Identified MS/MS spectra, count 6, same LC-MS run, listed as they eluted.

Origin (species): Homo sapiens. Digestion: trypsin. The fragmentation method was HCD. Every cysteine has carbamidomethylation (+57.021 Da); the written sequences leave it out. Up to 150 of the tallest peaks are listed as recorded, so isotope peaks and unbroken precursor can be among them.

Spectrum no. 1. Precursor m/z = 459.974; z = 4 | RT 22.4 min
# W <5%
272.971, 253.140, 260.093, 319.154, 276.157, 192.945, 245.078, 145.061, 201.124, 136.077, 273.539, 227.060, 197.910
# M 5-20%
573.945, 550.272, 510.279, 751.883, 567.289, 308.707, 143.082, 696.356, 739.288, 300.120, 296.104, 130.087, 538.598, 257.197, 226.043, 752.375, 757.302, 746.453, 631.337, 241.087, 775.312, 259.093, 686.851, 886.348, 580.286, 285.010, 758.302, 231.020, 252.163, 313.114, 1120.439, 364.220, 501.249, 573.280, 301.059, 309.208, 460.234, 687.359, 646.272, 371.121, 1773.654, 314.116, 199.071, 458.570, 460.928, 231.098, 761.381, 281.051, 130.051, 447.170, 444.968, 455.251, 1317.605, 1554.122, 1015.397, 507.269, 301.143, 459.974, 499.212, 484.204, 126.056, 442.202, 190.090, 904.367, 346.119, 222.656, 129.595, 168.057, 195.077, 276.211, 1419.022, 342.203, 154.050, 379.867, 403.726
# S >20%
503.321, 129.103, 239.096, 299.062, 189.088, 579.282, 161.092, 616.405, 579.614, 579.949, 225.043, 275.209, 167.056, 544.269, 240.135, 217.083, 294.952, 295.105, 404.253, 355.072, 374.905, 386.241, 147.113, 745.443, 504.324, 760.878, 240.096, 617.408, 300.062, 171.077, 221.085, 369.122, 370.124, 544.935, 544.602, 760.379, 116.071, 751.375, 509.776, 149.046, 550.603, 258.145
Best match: TSEEEKN[Deamidated]GSEELVEKK (confident, 99%)
Chemical formula: C75H125N19O34; Share of listed intensity explained: 48%; Source protein: Integrin-linked kinase-associated serine/threonine phosphatase 2C (ILKAP, Q9H0C8)
Assigned peaks: 129.10 y1-H2O, 129.60 y2-NH3(2+), 130.09 y1-NH3, 147.11 y1, 161.09 a2, 171.08 b2-H2O, 189.09 b2, 190.09 b2 M+1, 252.16 y4(2+), 257.20 y2-H2O, 275.21 y2, 276.21 y2 M+1, 300.12 b3-H2O, 308.71 y5(2+), 309.21 y5(2+) M+1, 342.20 internal ELV, 364.22 y6-H2O(2+), 386.24 y3-H2O, 404.25 y3, 447.17 b4, 459.97 precursor(4+), 503.32 y4, 504.32 y4 M+1, 509.78 y9(2+), 510.28 y9(2+) M+1, 550.27 y14(3+), 550.60 y14(3+) M+1, 567.29 y10(2+), 579.28 y15(3+), 579.61 y15(3+) M+1, 579.95 y15(3+) M+2, 580.29 y15(3+) M+3, 616.41 y5, 617.41 y5 M+1, 631.34 y11(2+), 686.85 y12-H2O(2+), 687.36 y12-H2O(2+) M+1, 745.44 y6, 751.38 y13-H2O(2+), 751.88 y13-H2O(2+) M+1, 760.38 y13(2+), 760.88 y13(2+) M+1, 761.38 y13(2+) M+2

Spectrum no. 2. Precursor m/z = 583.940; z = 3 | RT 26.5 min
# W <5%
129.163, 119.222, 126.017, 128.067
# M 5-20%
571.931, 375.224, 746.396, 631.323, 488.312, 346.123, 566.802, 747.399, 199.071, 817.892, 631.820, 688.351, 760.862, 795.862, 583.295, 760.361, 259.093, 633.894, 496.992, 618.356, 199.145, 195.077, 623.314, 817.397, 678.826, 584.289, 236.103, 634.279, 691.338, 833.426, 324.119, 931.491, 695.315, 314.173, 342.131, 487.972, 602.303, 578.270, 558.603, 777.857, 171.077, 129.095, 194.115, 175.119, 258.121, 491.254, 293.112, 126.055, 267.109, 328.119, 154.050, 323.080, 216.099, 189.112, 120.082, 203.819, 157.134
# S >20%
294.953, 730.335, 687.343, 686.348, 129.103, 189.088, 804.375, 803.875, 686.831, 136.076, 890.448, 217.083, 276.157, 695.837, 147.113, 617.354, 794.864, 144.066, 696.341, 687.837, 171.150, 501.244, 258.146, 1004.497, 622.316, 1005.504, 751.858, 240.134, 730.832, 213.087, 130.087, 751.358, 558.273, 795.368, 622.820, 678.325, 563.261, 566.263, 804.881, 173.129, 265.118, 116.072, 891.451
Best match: [Acetyl]-TSEEEKNGSEELVEK (confident, 99%)
Chemical formula: C71H116N18O33; Share of listed intensity explained: 55%; Source protein: Integrin-linked kinase-associated serine/threonine phosphatase 2C (ILKAP, Q9H0C8)
Assigned peaks: 116.07 a1, 129.10 y1-H2O, 130.09 y1-NH3, 144.07 b1, 147.11 y1, 189.09 internal SE-CO, 199.07 internal SE-H2O, 213.09 b2-H2O, 217.08 internal SE, 258.15 y2-H2O, 259.09 internal EE, 276.16 y2, 342.13 b3-H2O, 346.12 internal SEE, 375.22 y3, 488.31 y4, 566.80 y10(2+), 578.27 precursor-NH3(3+), 617.35 y5, 618.36 y5 M+1, 622.32 y11-H2O(2+), 622.82 y11-H2O(2+) M+1, 631.32 y11(2+), 631.82 y11(2+) M+1, 686.83 y12-H2O(2+), 695.84 y12(2+), 696.34 y12(2+) M+1, 746.40 y6, 747.40 y6 M+1, 751.36 y13-H2O(2+), 751.86 y13-NH3(2+), 760.36 y13(2+), 760.86 y13(2+) M+1, 794.86 y14-H2O(2+), 795.37 y14-H2O(2+) M+1, 795.86 y14-H2O(2+) M+2, 803.88 y14(2+), 804.38 y14(2+) M+1, 804.88 y14(2+) M+2, 833.43 y7, 890.45 y8, 891.45 y8 M+1, 1004.50 y9, 1005.50 y9 M+1

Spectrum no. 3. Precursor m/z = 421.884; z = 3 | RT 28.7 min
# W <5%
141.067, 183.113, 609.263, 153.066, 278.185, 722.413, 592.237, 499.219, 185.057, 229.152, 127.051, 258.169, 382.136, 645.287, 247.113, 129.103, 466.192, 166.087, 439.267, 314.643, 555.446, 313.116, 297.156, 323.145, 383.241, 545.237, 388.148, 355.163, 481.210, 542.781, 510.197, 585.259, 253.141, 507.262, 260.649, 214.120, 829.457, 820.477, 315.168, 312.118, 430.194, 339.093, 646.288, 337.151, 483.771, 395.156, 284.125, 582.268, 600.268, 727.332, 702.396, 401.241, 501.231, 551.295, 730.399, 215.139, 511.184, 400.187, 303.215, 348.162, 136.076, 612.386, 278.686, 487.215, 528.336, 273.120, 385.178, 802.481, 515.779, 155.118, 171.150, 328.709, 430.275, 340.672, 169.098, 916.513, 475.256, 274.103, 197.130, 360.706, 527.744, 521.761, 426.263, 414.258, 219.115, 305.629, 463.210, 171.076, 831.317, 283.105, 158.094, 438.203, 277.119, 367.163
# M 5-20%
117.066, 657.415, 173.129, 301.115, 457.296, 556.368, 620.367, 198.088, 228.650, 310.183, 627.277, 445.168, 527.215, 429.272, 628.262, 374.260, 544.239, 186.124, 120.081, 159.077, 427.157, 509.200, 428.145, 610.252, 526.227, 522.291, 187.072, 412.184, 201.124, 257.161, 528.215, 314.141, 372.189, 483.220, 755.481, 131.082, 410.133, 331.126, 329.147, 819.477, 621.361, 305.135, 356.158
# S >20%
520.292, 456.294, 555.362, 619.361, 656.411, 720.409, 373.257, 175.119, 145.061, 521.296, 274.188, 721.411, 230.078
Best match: GSADNVTVM[Oxidation]VVR (confident, 99%)
Chemical formula: C51H90N16O19S; Share of listed intensity explained: 81%; Source protein: Integrin-linked kinase-associated serine/threonine phosphatase 2C (ILKAP, Q9H0C8)
Assigned peaks: 117.07 a2, 127.05 b2-H2O, 131.08 internal SA-CO, 141.07 internal SA-H2O, 145.06 b2, 158.09 y1-NH3, 159.08 internal SA, 173.13 internal VT-CO, 175.12 y1, 183.11 internal VT-H2O, 186.12 internal NV-CO, 187.07 internal AD, 198.09 b3-H2O, 201.12 internal VT, 214.12 internal NV, 219.12 internal VM[Oxidation]-CO, 228.65 y4-CH4SO(2+), 229.15 y4-CH4SO(2+) M+1, 230.08 internal DN, 247.11 internal VM[Oxidation], 257.16 y2-NH3, 260.65 y4(2+), 274.10 internal SAD, 274.19 y2, 278.19 y5-CH4SO(2+), 278.69 y5-CH4SO(2+) M+1, 297.16 internal NVT-H2O, 301.12 internal ADN, 310.18 y5(2+), 313.12 b4-H2O, 315.17 internal NVT, 328.71 y6-CH4SO(2+), 329.15 internal DNV, 331.13 b4, 348.16 internal TVM[Oxidation], 360.71 y6(2+), 373.26 y3, 374.26 y3 M+1, 388.15 internal SADN, 400.19 internal ADNV, 401.24 y7-H2O(2+), 427.16 b5-H2O, 428.15 b5-NH3, 430.19 internal DNVT, 445.17 b5, 456.29 y4-CH4SO, 457.30 y4-CH4SO M+1, 520.29 y4, 521.30 y4 M+1, 526.23 b6-H2O, 527.22 b6-NH3, 528.22 b6-NH3 M+1, 544.24 b6, 551.30 y10-H2O(2+), 555.36 y5-CH4SO, 556.37 y5-CH4SO M+1, 619.36 y5, 620.37 y5 M+1, 627.28 b7-H2O, 628.26 b7-NH3, 645.29 b7, 646.29 b7 M+1, 656.41 y6-CH4SO, 657.42 y6-CH4SO M+1, 702.40 y6-H2O, 720.41 y6, 721.41 y6 M+1, 722.41 y6 M+2, 727.33 b8-NH3, 755.48 y7-CH4SO, 819.48 y7, 820.48 y7 M+1

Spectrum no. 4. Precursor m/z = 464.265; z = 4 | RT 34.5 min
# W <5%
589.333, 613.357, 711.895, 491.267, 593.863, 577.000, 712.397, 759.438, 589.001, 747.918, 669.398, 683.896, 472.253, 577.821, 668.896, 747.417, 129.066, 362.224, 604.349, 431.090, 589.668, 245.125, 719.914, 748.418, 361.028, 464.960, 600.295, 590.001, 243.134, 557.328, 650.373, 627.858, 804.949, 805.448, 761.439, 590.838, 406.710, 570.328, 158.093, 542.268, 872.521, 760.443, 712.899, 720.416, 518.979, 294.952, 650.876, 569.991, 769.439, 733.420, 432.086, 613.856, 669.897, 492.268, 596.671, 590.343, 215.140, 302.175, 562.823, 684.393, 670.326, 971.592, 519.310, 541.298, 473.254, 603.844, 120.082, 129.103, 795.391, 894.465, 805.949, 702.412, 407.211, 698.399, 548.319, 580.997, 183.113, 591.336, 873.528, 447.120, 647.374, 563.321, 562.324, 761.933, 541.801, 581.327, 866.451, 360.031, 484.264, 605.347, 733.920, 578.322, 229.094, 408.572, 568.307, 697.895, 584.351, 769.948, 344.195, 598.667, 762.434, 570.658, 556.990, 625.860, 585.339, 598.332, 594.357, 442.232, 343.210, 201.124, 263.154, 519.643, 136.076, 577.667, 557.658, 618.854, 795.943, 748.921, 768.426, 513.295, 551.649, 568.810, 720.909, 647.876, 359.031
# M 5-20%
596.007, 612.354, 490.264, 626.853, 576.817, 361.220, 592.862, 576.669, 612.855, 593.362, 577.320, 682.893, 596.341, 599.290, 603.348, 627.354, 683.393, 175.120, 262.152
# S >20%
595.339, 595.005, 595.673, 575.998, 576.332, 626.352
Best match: AGGNVRDGRVLGVLEVSR (confident, 99%)
Chemical formula: C77H136N28O25; Share of listed intensity explained: 80%; Source protein: Integrin-linked kinase-associated serine/threonine phosphatase 2C (ILKAP, Q9H0C8)
Assigned peaks: 129.07 b2, 158.09 a3, 175.12 y1, 215.14 internal LE-CO, 229.09 internal GGN, 243.13 internal LE, 245.13 y2-NH3, 262.15 y2, 263.15 y2 M+1, 302.18 y5(2+), 343.21 y3-H2O, 344.20 y3-NH3, 361.22 y3, 362.22 y3 M+1, 442.23 b9(2+), 472.25 y4-H2O, 473.25 y4-H2O M+1, 490.26 y4, 491.27 y4 M+1, 492.27 y4 M+2, 518.98 y14(3+), 519.31 y14(3+) M+1, 519.64 y14(3+) M+2, 556.99 y15(3+), 568.31 b12-NH3(2+), 568.81 b12-NH3(2+) M+1, 576.00 y16(3+), 576.33 y16(3+) M+1, 576.67 y16(3+) M+2, 576.82 b12(2+), 577.00 y16(3+) M+3, 577.32 b12(2+) M+1, 577.82 b12(2+) M+2, 578.32 b12(2+) M+3, 584.35 y11-NH3(2+), 585.34 y5-H2O, 592.86 y11(2+), 593.36 y11(2+) M+1, 593.86 y11(2+) M+2, 595.01 y17(3+), 595.34 y17(3+) M+1, 595.67 y17(3+) M+2, 596.01 y17(3+) M+3, 603.35 y5, 604.35 y5 M+1, 626.35 b13(2+), 626.85 b13(2+) M+1, 627.35 b13(2+) M+2, 627.86 b13(2+) M+3, 650.37 y12(2+), 650.88 y12(2+) M+1, 670.33 b7, 682.89 b14(2+), 683.39 b14(2+) M+1, 683.90 b14(2+) M+2, 684.39 b14(2+) M+3, 702.41 y6, 719.91 y13-NH3(2+), 720.42 y13-NH3(2+) M+1, 747.42 b15(2+), 747.92 b15(2+) M+1, 748.42 b15(2+) M+2, 748.92 b15(2+) M+3, 759.44 y7, 760.44 y7 M+1, 872.52 y8, 873.53 y8 M+1, 971.59 y9

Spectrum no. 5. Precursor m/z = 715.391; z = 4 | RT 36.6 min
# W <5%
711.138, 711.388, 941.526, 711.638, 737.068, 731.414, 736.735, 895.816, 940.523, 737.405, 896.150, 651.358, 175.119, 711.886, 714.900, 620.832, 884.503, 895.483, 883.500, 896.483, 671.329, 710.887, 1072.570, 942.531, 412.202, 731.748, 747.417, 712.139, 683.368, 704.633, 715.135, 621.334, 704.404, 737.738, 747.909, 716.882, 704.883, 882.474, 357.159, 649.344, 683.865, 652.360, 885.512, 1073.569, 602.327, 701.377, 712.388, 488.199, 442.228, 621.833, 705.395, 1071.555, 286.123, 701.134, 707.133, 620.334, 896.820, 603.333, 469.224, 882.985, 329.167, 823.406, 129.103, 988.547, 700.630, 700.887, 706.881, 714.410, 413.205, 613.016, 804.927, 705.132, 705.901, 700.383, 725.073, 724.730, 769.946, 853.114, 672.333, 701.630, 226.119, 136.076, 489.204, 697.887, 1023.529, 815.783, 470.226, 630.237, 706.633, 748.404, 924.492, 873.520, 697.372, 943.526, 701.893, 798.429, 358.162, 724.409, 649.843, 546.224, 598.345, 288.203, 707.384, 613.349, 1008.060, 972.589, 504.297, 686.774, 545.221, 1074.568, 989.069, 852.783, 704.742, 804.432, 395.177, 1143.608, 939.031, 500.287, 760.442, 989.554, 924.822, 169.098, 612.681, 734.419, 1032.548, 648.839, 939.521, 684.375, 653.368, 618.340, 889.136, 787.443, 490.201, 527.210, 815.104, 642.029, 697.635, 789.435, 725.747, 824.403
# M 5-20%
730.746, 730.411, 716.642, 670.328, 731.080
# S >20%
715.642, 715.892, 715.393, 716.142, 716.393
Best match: AGGNVRDGRVLGVLEVSRSIGDGQYKR (fairly confident, 90%)
Chemical formula: C120H204N42O39; Share of listed intensity explained: 82%; Source protein: Integrin-linked kinase-associated serine/threonine phosphatase 2C (ILKAP, Q9H0C8)
Assigned peaks: 136.08 Imm-Y, 175.12 y1, 412.20 y7(2+), 442.23 b9(2+), 612.68 b18(3+), 651.36 y5, 652.36 y5 M+1, 653.37 y5 M+2, 670.33 b7, 671.33 b7 M+1, 672.33 b7 M+2, 683.37 y12(2+), 683.87 y12(2+) M+1, 697.64 y26(4+), 697.89 y26(4+) M+1, 710.89 precursor-H2O(4+), 711.14 precursor-NH3(4+), 711.39 precursor-NH3(4+) M+1, 711.64 precursor-NH3(4+) M+2, 711.89 precursor-NH3(4+) M+3, 715.39 precursor(4+), 715.64 precursor(4+) M+1, 715.89 precursor(4+) M+2, 716.14 precursor(4+) M+3, 730.41 y20(3+), 730.75 y20(3+) M+1, 731.08 y20(3+) M+2, 731.41 y20(3+) M+3, 736.74 b22(3+), 737.07 b22(3+) M+1, 737.41 b22(3+) M+2, 737.74 b22(3+) M+3, 747.42 b15(2+), 798.43 b24(3+), 804.43 y14(2+), 823.41 y7, 824.40 y7 M+1, 852.78 b25(3+), 853.11 b25(3+) M+1, 882.47 y16(2+), 895.48 b26(3+), 895.82 b26(3+) M+1, 896.15 b26(3+) M+2, 896.48 b26(3+) M+3, 988.55 y18(2+), 1023.53 y9, 1143.61 y21-H2O(2+)

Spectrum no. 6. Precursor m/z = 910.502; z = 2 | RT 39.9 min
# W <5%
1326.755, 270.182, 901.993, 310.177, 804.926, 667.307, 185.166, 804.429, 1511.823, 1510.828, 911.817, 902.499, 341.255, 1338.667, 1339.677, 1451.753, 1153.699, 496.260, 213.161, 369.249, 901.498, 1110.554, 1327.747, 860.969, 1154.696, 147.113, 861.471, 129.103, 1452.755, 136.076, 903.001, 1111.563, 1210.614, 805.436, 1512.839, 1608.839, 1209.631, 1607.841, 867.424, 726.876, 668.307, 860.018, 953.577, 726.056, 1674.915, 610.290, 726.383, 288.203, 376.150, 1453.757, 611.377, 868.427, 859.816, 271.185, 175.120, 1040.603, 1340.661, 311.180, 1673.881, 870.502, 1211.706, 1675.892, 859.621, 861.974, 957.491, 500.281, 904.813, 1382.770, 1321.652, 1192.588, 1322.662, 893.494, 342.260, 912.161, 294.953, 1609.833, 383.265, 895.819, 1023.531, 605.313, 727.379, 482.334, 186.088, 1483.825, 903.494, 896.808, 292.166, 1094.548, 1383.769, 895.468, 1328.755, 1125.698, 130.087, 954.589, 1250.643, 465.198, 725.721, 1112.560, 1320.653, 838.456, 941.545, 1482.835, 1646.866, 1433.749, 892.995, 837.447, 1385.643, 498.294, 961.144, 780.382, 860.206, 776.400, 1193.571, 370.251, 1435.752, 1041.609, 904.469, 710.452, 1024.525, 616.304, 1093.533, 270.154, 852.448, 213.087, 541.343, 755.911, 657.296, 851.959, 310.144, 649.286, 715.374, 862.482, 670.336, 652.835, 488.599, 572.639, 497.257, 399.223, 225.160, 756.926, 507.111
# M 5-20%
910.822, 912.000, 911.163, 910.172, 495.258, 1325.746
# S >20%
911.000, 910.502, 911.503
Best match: VLGVLEVSRSIGDGQYK (confident, 99%)
Chemical formula: C80H134N22O26; Share of listed intensity explained: 85%; Source protein: Integrin-linked kinase-associated serine/threonine phosphatase 2C (ILKAP, Q9H0C8)
Assigned peaks: 129.10 y1-H2O, 130.09 y1-NH3, 136.08 Imm-Y, 147.11 y1, 185.17 a2, 186.09 internal GQ, 213.16 b2, 270.18 b3, 271.19 b3 M+1, 292.17 y2-H2O, 310.18 y2, 311.18 y2 M+1, 341.26 a4, 342.26 a4 M+1, 369.25 b4, 370.25 b4 M+1, 383.27 internal LGVL, 399.22 internal GVLE, 482.33 b5, 495.26 y4, 496.26 y4 M+1, 605.31 y11(2+), 610.29 y5, 611.38 b6, 667.31 y6, 668.31 y6 M+1, 710.45 b7, 726.38 y13(2+), 755.91 b15(2+), 780.38 y7, 804.43 y15(2+), 804.93 y15(2+) M+1, 837.45 b16(2+), 851.96 y16-H2O(2+), 852.45 y16-NH3(2+), 860.97 y16(2+), 861.47 y16(2+) M+1, 861.97 y16(2+) M+2, 862.48 y16(2+) M+3, 867.42 y8, 868.43 y8 M+1, 901.50 precursor-H2O(2+), 901.99 precursor-NH3(2+), 902.50 precursor-NH3(2+) M+1, 903.00 precursor-NH3(2+) M+2, 910.50 precursor(2+), 911.00 precursor(2+) M+1, 911.50 precursor(2+) M+2, 912.00 precursor(2+) M+3, 953.58 b9, 1023.53 y9, 1040.60 b10, 1041.61 b10 M+1, 1093.53 y10-NH3, 1110.55 y10, 1111.56 y10 M+1, 1112.56 y10 M+2, 1125.70 a11, 1153.70 b11, 1154.70 b11 M+1, 1192.59 y11-NH3, 1209.63 y11, 1320.65 y12-H2O, 1321.65 y12-NH3, 1322.66 y12-NH3 M+1, 1325.75 b13, 1326.76 b13 M+1, 1327.75 b13 M+2, 1328.76 b13 M+3, 1338.67 y12, 1339.68 y12 M+1, 1382.77 b14, 1383.77 b14 M+1, 1433.75 y13-H2O, 1451.75 y13, 1452.76 y13 M+1, 1453.76 y13 M+2, 1482.84 a15, 1510.83 b15, 1511.82 b15 M+1, 1512.84 b15 M+2, 1607.84 y15, 1608.84 y15 M+1, 1609.83 y15 M+2, 1673.88 b16